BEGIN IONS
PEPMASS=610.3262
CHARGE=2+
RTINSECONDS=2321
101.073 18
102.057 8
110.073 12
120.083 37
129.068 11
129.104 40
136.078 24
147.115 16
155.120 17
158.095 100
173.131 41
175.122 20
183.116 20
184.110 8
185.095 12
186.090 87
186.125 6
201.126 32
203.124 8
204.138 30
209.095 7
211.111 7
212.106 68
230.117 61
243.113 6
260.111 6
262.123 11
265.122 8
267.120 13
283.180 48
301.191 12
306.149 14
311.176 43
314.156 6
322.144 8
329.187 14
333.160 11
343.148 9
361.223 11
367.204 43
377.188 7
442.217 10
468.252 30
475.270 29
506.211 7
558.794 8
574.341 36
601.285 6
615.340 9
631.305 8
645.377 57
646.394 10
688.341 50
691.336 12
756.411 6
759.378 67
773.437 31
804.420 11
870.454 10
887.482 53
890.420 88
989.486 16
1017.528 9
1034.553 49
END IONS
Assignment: [+57.0215]-GAFNQAVNSVR 40%
Assignments:
* 175.122 = y1
* 361.223 = y3
* 475.270 = y4
* 574.341 = y5
* 645.377 = y6
* 773.437 = y7
* 887.482 = y8
* 1034.553 = y9
* 186.090 = b2
* 333.160 = b3
* 756.411 = y7-17
* 870.454 = y8-17
* 1017.528 = y9-17
* 158.095 = a2
* 101.073 = Imm-Q
* 120.083 = Imm-F

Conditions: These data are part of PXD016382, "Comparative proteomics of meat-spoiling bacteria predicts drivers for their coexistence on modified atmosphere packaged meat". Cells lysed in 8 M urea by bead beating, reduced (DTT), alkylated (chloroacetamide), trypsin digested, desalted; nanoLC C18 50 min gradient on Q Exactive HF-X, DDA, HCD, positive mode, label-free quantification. Sample conditions: material: bacterial cells; medium: meat simulation medium; time: exponential growth phase. Peptides were produced with trypsin as the protease. Recorded with HCD fragmentation (instrument: Q Exactive HF-X).